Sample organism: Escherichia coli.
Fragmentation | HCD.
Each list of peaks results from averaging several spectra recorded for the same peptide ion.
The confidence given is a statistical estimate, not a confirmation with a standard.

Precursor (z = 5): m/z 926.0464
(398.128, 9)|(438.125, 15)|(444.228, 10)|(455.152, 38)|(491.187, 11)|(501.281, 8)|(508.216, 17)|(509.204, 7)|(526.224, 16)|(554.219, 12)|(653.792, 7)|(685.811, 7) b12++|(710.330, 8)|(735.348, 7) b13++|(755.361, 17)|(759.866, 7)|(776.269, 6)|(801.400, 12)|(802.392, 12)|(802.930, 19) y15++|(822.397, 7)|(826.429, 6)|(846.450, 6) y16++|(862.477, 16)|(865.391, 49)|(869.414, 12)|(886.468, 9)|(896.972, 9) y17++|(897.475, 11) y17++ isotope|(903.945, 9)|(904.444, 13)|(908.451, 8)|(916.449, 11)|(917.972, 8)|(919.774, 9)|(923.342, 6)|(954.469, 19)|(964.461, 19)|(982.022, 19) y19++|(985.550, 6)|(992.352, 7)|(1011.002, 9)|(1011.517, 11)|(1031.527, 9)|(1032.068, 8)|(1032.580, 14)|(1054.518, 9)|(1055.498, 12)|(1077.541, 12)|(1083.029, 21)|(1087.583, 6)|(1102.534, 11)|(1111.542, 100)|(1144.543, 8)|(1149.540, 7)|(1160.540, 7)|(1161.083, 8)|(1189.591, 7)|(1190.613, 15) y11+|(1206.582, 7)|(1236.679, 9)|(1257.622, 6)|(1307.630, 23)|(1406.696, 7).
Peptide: EVC[Carbamidomethyl]EVVHQFGGQVYLDGAN[Deamidated]M[Oxidation]N[Deamidated]AQVGITSPGFIGADVSHLNLHK, 60%